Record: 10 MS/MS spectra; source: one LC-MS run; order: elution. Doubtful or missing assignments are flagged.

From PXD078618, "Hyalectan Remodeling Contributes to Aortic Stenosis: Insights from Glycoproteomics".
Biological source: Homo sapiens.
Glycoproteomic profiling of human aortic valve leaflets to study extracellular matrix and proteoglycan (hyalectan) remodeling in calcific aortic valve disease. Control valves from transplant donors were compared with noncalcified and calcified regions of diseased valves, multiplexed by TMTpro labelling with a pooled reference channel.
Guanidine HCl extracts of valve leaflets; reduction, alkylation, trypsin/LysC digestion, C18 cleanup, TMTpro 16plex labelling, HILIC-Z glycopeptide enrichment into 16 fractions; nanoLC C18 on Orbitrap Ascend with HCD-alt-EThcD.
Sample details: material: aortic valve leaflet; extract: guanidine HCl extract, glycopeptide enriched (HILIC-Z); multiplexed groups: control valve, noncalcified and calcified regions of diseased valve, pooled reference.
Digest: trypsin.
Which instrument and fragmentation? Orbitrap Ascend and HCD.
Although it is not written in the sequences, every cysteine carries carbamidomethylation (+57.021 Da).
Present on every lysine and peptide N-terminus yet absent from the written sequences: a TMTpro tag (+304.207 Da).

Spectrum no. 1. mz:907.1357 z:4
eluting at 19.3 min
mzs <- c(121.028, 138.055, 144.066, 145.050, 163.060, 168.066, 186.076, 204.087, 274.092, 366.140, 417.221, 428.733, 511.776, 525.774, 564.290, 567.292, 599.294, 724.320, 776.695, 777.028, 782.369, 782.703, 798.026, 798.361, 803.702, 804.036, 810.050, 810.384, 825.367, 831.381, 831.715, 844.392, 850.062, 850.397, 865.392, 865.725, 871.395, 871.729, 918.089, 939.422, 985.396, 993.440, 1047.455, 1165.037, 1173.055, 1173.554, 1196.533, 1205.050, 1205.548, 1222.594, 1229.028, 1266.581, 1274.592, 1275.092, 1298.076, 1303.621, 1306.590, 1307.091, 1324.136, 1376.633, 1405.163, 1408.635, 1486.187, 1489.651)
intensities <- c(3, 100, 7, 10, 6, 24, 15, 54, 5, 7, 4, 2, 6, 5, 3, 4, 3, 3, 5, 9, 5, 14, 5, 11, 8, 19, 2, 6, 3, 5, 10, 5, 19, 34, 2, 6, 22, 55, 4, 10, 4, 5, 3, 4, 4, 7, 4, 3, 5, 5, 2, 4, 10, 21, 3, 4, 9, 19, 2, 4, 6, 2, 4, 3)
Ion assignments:
- 417.221: y4
- 564.290: y5
- 724.320: y6
- 825.367: y7
- 985.396: y8
- 428.733: b4^2+
- 525.774: b6^2+
- 599.294: b7^2+
- 1489.651: y13-CH4SO
- 138.055: ox HexNAc fragment
- 144.066: ox HexNAc fragment
- 168.066: ox HexNAc-2H2O
- 186.076: ox HexNAc-H2O
- 204.087: ox HexNAc
- 366.140: ox HexHexNAc
- 803.702: Y0^3+
- 871.395: Y1^3+
- 1205.050: Y0^2+
- 1306.590: Y1^2+
- 804.036: Y0^3+ isotope
- 871.729: Y1^3+ isotope
- 1205.548: Y0^2+ isotope
- 1307.091: Y1^2+ isotope
Proposed peptide: RHEEGHM[Oxidation]LN[Glycan:HexNAc2Hex5]CTCFGQGR (prob. 90%)
Mass error: +1.4 ppm
Organism: Homo sapiens
Neutral mass: 3624.514 Da

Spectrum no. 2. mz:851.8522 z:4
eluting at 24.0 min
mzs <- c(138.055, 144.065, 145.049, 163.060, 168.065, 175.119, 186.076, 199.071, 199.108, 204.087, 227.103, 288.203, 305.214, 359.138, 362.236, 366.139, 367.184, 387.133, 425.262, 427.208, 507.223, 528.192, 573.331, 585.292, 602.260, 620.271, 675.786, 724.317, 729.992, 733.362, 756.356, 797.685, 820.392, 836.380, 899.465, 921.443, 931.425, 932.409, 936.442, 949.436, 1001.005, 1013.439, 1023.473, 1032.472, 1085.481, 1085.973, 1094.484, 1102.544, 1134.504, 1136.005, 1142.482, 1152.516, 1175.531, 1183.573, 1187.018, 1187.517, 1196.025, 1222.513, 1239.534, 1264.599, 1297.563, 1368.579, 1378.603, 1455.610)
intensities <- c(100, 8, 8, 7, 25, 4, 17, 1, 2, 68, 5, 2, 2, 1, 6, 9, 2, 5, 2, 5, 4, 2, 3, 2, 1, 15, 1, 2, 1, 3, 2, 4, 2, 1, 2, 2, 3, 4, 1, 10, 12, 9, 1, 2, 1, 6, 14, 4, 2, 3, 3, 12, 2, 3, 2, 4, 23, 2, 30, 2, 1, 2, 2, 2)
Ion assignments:
- 175.119: y1
- 288.203: y2
- 425.262: y3
- 585.292: y4
- 756.356: y6
- 427.208: y7^2+
- 1013.439: y8
- 507.223: y8^2+
- 1142.482: y9
- 1239.534: y10
- 620.271: y10^2+
- 1368.579: y11
- 1455.610: y12
- 362.236: b1
- 573.331: b3
- 733.362: b4
- 820.392: b5
- 949.436: b6
- 1175.531: b8
- 836.380: y7-NH3
- 1222.513: y10-NH3
- 675.786: y11-H2O^2+
- 931.425: b6-H2O
- 932.409: b6-NH3
- 921.443: a6
- 138.055: ox HexNAc fragment
- 144.065: ox HexNAc fragment
- 168.065: ox HexNAc-2H2O
- 186.076: ox HexNAc-H2O
- 204.087: ox HexNAc
- 366.139: ox HexHexNAc
- 528.192: ox Hex2HexNAc
- 729.992: Y0^3+
- 797.685: Y1^3+
- 1094.484: Y0^2+
- 1196.025: Y1^2+
- 1297.563: Y2^2+
- 1378.603: Y3^2+
- 199.108: internal EP-CO
- 227.103: internal EP
- 387.133: internal PEC
- 305.214: tag ion
Proposed peptide: GPN[Glycan:HexNAc2Hex5]CSEPECPGNCHLR (prob. 90%)
Mass error: -0.4 ppm
Organism: Homo sapiens
Neutral mass: 3403.380 Da

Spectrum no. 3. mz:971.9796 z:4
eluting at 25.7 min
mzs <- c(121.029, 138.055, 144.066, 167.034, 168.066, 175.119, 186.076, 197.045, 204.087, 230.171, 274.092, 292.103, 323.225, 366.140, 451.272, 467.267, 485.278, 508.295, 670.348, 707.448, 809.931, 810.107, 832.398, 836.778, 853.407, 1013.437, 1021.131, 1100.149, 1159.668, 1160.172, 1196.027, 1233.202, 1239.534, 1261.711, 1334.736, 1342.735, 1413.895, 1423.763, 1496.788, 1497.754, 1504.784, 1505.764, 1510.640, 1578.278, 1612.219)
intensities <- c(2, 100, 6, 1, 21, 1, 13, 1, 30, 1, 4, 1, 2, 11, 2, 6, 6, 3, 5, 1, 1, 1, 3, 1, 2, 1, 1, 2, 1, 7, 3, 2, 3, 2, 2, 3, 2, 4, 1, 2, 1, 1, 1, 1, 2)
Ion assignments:
- 175.119: y1
- 1413.895: b4
- 707.448: b4^2+
- 138.055: ox HexNAc fragment
- 144.066: ox HexNAc fragment
- 168.066: ox HexNAc-2H2O
- 186.076: ox HexNAc-H2O
- 204.087: ox HexNAc
- 366.140: ox HexHexNAc
- 1160.172: Y1^2+
- 1233.202: Y1+Fuc^2+
- 1261.711: Y2^2+
- 1334.736: Y2+Fuc^2+
- 1342.735: Y3^2+
- 1423.763: Y4^2+
- 1504.784: Y5^2+
Proposed peptide: KKEDALNETR with an N-glycan of about 1769 Da, composition not settled (prob. 90%)
Neutral mass: 3883.889 Da

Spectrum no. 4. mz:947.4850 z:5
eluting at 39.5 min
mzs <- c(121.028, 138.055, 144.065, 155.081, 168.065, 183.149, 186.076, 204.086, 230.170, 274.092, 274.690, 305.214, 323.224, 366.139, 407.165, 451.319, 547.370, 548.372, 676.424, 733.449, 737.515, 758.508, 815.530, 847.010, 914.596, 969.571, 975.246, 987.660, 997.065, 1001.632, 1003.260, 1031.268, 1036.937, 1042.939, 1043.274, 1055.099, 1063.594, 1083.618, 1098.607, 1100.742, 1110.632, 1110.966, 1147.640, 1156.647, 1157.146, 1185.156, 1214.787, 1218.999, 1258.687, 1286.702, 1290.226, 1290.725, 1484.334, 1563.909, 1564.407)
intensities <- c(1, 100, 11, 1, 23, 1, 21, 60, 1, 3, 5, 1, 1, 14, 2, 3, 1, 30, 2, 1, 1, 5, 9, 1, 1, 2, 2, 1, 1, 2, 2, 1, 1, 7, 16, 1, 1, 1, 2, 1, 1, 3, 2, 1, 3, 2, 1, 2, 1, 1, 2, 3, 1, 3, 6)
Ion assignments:
- 451.319: y1
- 548.372: y2
- 274.690: y2^2+
- 758.508: y4
- 815.530: y5
- 914.596: y6
- 1001.632: y7
- 737.515: b1
- 987.660: b3
- 1100.742: b4
- 1214.787: b5
- 676.424: b6^2+
- 733.449: b7^2+
- 847.010: b9^2+
- 1055.099: b13^2+
- 1083.618: b14^2+
- 997.065: b12-NH3^2+
- 138.055: ox HexNAc fragment
- 144.065: ox HexNAc fragment
- 168.065: ox HexNAc-2H2O
- 186.076: ox HexNAc-H2O
- 204.086: ox HexNAc
- 366.139: ox HexHexNAc
- 975.246: Y0^3+
- 1042.939: Y1^3+
- 1110.632: Y2^3+
- 1563.909: Y1^2+
- 155.081: internal GP
- 305.214: tag ion
- 1043.274: Y1^3+ isotope
- 1110.966: Y2^3+ isotope
- 1564.407: Y1^2+ isotope
Proposed peptide: KLHINHNNLTESVGPLPK carrying about 1810 Da of N-glycan of unsettled composition (prob. 90%)
Neutral mass: 4732.389 Da

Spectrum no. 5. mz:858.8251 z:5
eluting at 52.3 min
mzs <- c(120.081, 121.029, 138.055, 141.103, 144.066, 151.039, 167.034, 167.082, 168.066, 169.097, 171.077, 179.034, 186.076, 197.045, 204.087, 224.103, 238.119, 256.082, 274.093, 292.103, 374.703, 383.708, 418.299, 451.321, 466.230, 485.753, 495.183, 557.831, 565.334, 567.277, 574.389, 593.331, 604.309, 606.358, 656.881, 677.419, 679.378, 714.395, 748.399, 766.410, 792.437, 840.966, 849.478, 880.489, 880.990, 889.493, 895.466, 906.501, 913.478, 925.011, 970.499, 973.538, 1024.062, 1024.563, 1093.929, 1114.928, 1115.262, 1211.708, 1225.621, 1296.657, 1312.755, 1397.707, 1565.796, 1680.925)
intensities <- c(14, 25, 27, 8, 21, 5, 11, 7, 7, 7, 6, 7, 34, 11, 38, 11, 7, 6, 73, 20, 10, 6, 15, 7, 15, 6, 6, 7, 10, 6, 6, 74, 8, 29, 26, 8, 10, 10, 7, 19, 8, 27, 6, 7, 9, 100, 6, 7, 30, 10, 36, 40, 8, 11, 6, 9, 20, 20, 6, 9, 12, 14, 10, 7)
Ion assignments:
- 451.321: y1
- 677.419: y3
- 557.831: y7^2+
- 1211.708: y8
- 606.358: y8^2+
- 1312.755: y9
- 656.881: y9^2+
- 714.395: y10^2+
- 792.437: y12^2+
- 1680.925: y13
- 840.966: y13^2+
- 889.493: y14^2+
- 593.331: y14^3+
- 925.011: y15^2+
- 973.538: y16^2+
- 1024.062: y17^2+
- 418.299: b1
- 565.334: b2
- 679.378: b3
- 766.410: b4
- 913.478: b5
- 970.499: b6
- 1225.621: b9
- 1296.657: b10
- 1397.707: b11
- 1565.796: b13
- 880.489: y14-H2O^2+
- 748.399: b4-H2O
- 849.478: b5-CH4SO
- 895.466: b5-H2O
- 906.501: b6-CH4SO
- 138.055: ox HexNAc fragment
- 144.066: ox HexNAc fragment
- 168.066: ox HexNAc-2H2O
- 186.076: ox HexNAc-H2O
- 204.087: ox HexNAc
- 274.093: ox NeuAc-H2O
- 292.103: ox NeuAc
- 1114.928: Y0^3+
- 141.103: internal PA-CO
- 169.097: internal PA
- 466.230: internal PPGVD
- 567.277: internal PPGVDT
- 120.081: F immonium
- 880.990: y14-H2O^2+ isotope
- 1024.563: y17^2+ isotope
- 1115.262: Y0^3+ isotope
Proposed peptide: IM[Oxidation]NSFGPSAATPAPPGVDTPPPSRPEK + O-linked sugar of composition HexNAc1Hex1NeuAc2 (+947.323 Da) (site open) (prob. 90%)
Neutral mass: 4289.089 Da

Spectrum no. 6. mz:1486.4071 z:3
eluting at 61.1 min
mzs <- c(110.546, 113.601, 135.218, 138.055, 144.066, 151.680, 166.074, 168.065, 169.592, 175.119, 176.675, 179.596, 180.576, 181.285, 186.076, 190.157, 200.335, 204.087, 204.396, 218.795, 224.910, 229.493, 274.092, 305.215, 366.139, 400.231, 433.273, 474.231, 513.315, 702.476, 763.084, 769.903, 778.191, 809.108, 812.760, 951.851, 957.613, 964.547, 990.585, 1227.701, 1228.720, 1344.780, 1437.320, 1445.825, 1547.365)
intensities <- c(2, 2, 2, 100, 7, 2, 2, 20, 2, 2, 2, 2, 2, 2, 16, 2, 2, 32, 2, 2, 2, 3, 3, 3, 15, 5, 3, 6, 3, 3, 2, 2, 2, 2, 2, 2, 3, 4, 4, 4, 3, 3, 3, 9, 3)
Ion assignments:
- 175.119: y1
- 400.231: y4
- 513.315: y5
- 990.585: y10
- 433.273: b1
- 957.613: b6
- 1228.720: b21^2+
- 138.055: ox HexNAc fragment
- 144.066: ox HexNAc fragment
- 168.065: ox HexNAc-2H2O
- 186.076: ox HexNAc-H2O
- 204.087: ox HexNAc
- 366.139: ox HexHexNAc
- 1445.825: Y1^2+
- 1547.365: Y2^2+
- 305.215: tag ion
Proposed peptide: QLINALQINNTAVGHALVLPAGR plus an N-glycan near 1769 Da; its composition is open, taking the precursor as the M+1 isotope peak (prob. 90%)
Neutral mass: 4456.199 Da

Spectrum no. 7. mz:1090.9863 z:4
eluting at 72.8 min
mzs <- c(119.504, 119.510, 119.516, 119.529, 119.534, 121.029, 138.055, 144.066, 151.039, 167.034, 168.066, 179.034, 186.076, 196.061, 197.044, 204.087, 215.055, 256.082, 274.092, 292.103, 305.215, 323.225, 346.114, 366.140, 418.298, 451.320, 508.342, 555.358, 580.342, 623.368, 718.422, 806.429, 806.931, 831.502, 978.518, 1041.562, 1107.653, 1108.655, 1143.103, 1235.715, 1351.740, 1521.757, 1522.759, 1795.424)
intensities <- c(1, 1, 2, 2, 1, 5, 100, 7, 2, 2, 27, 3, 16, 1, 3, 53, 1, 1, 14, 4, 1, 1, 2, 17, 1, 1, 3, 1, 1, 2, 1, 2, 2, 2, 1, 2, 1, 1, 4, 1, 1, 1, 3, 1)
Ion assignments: none
Proposed peptide: none found
Neutral mass: 4359.916 Da

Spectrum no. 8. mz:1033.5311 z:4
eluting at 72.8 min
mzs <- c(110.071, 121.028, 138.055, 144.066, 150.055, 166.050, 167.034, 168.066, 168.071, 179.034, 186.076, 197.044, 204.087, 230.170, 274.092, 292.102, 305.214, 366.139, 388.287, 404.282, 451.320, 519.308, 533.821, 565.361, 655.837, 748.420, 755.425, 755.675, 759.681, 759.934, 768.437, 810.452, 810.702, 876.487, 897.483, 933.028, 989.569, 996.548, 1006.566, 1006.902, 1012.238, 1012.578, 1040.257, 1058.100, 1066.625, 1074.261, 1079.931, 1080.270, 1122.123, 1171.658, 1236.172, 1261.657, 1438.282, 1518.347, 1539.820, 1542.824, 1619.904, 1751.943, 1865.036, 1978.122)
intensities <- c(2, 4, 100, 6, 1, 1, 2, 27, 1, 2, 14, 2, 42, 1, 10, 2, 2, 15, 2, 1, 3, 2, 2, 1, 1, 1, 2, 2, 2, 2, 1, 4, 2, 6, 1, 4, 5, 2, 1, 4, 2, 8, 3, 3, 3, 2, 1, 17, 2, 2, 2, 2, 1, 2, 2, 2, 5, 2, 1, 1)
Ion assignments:
- 451.320: y1
- 565.361: y2
- 1171.658: y7
- 404.282: b1
- 519.308: b2
- 1066.625: b4
- 533.821: b4^2+
- 1751.943: b10
- 876.487: b10^2+
- 1865.036: b11
- 933.028: b11^2+
- 1978.122: b12
- 989.569: b12^2+
- 1058.100: b13^2+
- 1122.123: b14^2+
- 748.420: b14^3+
- 1236.172: b16^2+
- 1619.904: b9-NH3
- 810.452: b9-NH3^2+
- 138.055: ox HexNAc fragment
- 144.066: ox HexNAc fragment
- 168.066: ox HexNAc-2H2O
- 186.076: ox HexNAc-H2O
- 204.087: ox HexNAc
- 366.139: ox HexHexNAc
- 759.681: Y0^4+
- 1012.578: Y0^3+
- 1080.270: Y1^3+
- 1518.347: Y0^2+
- 110.071: H immonium
- 305.214: tag ion
- 759.934: Y0^4+ isotope
Proposed peptide: VDKDLQSLEDILHQVENK with an N-glycan of about 1095 Da, composition not settled (prob. 90%)
Neutral mass: 4130.095 Da

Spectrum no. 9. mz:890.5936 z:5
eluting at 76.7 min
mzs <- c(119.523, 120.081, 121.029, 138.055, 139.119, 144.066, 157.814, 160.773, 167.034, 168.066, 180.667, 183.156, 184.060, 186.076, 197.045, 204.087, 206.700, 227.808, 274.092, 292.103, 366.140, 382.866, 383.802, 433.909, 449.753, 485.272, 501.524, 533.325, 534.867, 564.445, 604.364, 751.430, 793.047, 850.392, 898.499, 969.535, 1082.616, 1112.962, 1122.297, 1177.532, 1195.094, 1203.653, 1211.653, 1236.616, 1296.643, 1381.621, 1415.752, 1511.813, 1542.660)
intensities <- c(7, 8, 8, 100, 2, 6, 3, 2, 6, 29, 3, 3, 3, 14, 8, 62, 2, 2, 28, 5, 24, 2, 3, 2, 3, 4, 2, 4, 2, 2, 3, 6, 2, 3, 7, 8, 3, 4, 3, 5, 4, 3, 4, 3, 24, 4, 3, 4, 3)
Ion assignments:
- 533.325: b2
- 604.364: b3
- 751.430: b4
- 898.499: b5
- 969.535: b6
- 1082.616: b7
- 1211.653: b8
- 1415.752: b10
- 138.055: ox HexNAc fragment
- 144.066: ox HexNAc fragment
- 168.066: ox HexNAc-2H2O
- 186.076: ox HexNAc-H2O
- 204.087: ox HexNAc
- 274.092: ox NeuAc-H2O
- 292.103: ox NeuAc
- 366.140: ox HexHexNAc
- 1195.094: Y0^2+
- 1296.643: Y1^2+
- 120.081: F immonium
Proposed peptide: LDAFFALEGFPTEPNSSSR, glycosylated (about 2060 Da of glycan, composition uncertain) (prob. 90%)
Neutral mass: 4447.932 Da

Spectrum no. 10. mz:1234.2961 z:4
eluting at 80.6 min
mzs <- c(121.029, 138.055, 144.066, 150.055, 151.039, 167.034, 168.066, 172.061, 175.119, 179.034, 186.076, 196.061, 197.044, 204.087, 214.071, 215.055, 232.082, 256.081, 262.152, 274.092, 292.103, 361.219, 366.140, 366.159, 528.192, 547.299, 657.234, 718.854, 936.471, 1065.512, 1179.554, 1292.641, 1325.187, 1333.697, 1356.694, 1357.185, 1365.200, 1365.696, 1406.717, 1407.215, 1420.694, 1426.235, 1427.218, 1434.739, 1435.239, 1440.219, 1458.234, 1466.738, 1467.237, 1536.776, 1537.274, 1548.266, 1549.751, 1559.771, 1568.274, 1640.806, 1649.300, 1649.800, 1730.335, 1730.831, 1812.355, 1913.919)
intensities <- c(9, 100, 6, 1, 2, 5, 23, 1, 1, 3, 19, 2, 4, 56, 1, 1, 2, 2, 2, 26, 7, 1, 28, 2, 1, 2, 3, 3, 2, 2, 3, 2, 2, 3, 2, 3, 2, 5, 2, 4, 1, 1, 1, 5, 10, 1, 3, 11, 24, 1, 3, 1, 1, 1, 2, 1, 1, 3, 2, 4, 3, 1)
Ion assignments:
- 175.119: y1
- 262.152: y2
- 361.219: y3
- 547.299: y4
- 936.471: y7
- 1065.512: y8
- 1179.554: y9
- 1292.641: y10
- 1420.694: y11
- 1549.751: y12
- 138.055: ox HexNAc fragment
- 144.066: ox HexNAc fragment
- 168.066: ox HexNAc-2H2O
- 186.076: ox HexNAc-H2O
- 204.087: ox HexNAc
- 274.092: ox NeuAc-H2O
- 292.103: ox NeuAc
- 366.140: ox HexHexNAc
- 528.192: ox Hex2HexNAc
- 657.234: ox HexHexNAcNeuAc
- 1365.200: Y0^2+
- 1466.738: Y1^2+
- 1568.274: Y2^2+
- 1649.300: Y3^2+
- 1730.335: Y4^2+
- 1365.696: Y0^2+ isotope
- 1467.237: Y1^2+ isotope
- 1649.800: Y3^2+ isotope
- 1730.831: Y4^2+ isotope
Proposed peptide: M[Oxidation]LN[Glycan:HexNAc4Hex5NeuAc2]TSSLLEQLNEQFNWVSR (prob. 90%)
Mass error: +0.3 ppm
Organism: Homo sapiens
Neutral mass: 4933.155 Da